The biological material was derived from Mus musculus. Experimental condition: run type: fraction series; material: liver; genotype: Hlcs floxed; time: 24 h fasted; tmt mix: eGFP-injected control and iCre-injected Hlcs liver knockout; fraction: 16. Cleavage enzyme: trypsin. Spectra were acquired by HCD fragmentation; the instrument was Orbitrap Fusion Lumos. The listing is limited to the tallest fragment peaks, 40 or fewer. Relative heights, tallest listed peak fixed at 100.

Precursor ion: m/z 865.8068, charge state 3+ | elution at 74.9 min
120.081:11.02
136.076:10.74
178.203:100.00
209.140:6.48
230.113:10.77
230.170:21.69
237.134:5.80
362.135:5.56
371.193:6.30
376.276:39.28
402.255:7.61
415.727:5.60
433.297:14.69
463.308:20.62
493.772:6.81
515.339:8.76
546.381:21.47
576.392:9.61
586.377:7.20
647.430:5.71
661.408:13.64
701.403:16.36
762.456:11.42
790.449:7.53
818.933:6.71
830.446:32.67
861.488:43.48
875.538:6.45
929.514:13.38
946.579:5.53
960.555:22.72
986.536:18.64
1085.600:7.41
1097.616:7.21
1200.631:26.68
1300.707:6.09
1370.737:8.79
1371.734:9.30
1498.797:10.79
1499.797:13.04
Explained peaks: {"376.276": "y1 +K(+229.16)", "433.297": "y2 +G", "546.381": "y3 +L", "661.408": "y4 +D", "790.449": "y5 +E", "861.488": "y6 +A", "960.555": "y7 +V", "1097.616": "y8 +H", "402.255": "b2 +(+229.16)-AT", "515.339": "b3 +L", "586.377": "b4 +A", "701.403": "b5 +D", "830.446": "b6 +E", "929.514": "b7 +V", "986.536": "b8 +G", "1085.600": "b9 +V", "1200.631": "b10 +D", "1370.737": "b12 +VA", "1498.797": "b13 +Q", "209.140": "internal HV-CO", "237.134": "internal HV", "371.193": "internal VGVD", "230.170": "intact tag", "1371.734": "b12 isotope", "1499.797": "b13 isotope"}
Putative peptide: (+229.16)-ATLADEVGVDVAQHVAEDLGK(+229.16)
Conf.: very strong, 99%
Lower-ranked matches: none
Mods: a TMT 6/10/11-plex tag on the N-terminus and a TMT 6/10/11-plex tag on K21
Theoretical neutral mass: 2594.3957 Da
Error: +1.1 ppm
Share of listed intensity explained: 64%
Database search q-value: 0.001
Neutral mass: 2594.399 Da